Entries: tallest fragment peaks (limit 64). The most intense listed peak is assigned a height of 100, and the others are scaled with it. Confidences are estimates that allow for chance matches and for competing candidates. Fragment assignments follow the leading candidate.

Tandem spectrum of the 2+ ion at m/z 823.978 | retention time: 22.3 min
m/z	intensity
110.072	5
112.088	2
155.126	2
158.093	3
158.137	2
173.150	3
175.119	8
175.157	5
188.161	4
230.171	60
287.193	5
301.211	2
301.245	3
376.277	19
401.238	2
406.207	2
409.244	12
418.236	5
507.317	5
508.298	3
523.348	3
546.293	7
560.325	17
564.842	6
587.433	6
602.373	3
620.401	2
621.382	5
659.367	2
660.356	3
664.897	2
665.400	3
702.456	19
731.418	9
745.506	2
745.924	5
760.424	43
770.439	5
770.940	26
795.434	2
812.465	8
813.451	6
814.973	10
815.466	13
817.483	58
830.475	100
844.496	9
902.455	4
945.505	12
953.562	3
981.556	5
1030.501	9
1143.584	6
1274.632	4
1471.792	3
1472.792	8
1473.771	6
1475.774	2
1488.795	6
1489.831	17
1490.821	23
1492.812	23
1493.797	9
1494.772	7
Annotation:
175.119,y1 +R
406.207,y4 +SSG
830.475,y8
945.505,y9 +D
587.433,b1 +[TMT6plex]-K[TMT6plex]
702.456,b2 +D
817.483,b3 +D
508.298,b5^2 +PT
564.842,b6^2 +L
621.382,b7^2 +L
664.897,b8^2 +S
158.093,y1-17
812.465,y8-18
813.451,y8-17
814.973,precursor-18^2
815.466,precursor-17^2
401.238,int LLSS
112.088,Imm-R-17
230.171,cleaved tag
665.400,b8^2 13C
Proposed peptide: [TMT6plex]-K[TMT6plex]DDPTLLSSGR (99%)
Modifications: a TMT 6/10/11-plex tag on the N-terminus and a TMT 6/10/11-plex tag on K1 | Elemental formula: C65[13C]8H125N17[15N]2O23 | Theoretical neutral mass: 1645.9405 Da | Cleavages seen: 8 of 10 | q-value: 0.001 | Protein match: Protein-L-isoaspartate(D-aspartate) O-methyltransferase (PCMT1, P22061) | Position in protein: 125-135 | Organism: Homo sapiens | Precursor neutral mass: 1645.941 Da | Order not shown by the fragments: P4-T5, S9-G10

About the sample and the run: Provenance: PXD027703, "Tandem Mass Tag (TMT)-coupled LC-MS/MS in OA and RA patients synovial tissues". The sample originates from Homo sapiens. Recorded for this sample: run type: fraction series; material: synovial tissue; mixed groups: rheumatoid arthritis pools and osteoarthritis pools; extract: high pH reversed-phase peptide fraction. Digestion protease: trypsin. Acquisition details: instrument Q Exactive, fragmentation HCD.